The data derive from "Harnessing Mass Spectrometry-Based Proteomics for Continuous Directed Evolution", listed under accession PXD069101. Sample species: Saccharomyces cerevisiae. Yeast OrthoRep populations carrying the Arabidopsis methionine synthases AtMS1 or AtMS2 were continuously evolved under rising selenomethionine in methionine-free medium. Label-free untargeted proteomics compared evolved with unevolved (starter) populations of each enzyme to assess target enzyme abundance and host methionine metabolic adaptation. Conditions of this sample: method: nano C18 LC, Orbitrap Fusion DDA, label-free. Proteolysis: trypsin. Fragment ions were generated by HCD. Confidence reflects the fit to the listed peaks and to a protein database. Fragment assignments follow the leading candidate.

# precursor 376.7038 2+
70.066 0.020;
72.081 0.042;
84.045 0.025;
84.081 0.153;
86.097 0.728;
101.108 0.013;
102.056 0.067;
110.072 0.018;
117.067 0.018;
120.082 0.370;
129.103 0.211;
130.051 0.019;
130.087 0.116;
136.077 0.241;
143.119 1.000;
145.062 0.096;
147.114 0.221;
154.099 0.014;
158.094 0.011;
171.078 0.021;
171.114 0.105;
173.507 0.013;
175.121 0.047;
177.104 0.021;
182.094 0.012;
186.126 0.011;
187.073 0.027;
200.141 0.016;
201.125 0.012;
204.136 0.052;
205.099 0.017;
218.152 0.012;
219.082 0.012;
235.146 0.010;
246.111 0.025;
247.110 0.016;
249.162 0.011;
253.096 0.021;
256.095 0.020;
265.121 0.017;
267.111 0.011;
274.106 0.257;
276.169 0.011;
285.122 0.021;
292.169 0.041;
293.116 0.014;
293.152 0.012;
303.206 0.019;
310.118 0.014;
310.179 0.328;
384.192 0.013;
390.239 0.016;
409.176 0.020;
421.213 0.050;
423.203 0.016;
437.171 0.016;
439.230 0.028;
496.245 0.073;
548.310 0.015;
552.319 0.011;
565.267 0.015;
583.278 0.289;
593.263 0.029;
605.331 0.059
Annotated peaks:
  147.11 y1
  204.14 y2
  303.21 y3
  390.24 y4
  548.31 y6
  605.33 y7
  205.10 b2
  129.10 y1-H2O
  130.09 y1-NH3
  186.13 y2-H2O
  177.10 a2
  72.08 immonium V
  84.08 immonium K-NH3
  101.11 immonium K
  120.08 immonium F
Sequence: FGGTSVGK (99%)
Modifications: none | Precursor error: +8.8 ppm | Bond coverage: 6 of 7 | Source protein: Aspartokinase (HOM3, P10869) | Neutral mass: 751.393 Da | Order taken from the database: G3-T4